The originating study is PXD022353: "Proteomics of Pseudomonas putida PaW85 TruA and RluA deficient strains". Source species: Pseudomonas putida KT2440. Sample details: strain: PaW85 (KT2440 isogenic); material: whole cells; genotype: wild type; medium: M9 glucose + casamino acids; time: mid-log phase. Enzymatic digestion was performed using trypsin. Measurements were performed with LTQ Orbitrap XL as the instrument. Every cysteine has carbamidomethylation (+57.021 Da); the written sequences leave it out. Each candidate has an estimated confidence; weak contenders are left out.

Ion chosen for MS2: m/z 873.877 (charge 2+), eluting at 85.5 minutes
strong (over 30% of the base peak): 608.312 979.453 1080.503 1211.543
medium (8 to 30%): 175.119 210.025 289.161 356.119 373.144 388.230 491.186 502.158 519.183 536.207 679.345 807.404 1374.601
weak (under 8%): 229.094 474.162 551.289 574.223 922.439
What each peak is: y(10) (1080.503); y(11) (1211.543); y(9) (979.453); y(5) (608.312); y(2) (289.161); y(12) (1374.601); y(7) (807.404); y(3) (388.230); y(6) (679.345); b(5)-17 (519.183); b(4)-17 (356.119); b(5) (536.207); b(4) (373.144); y(1) (175.119); y(8) (922.439); y(4) (551.289); int NN (229.094)
Best match: GSNNYMTGDQAGYVNR
Confidence: 99%
Calculated monoisotopic mass: 1745.7427 Da
Explained intensity: 88%
Bonds covered: 12 of 15
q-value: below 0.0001
From protein: Uncharacterized protein (PP_3106, Q88I93)
Location: 343-358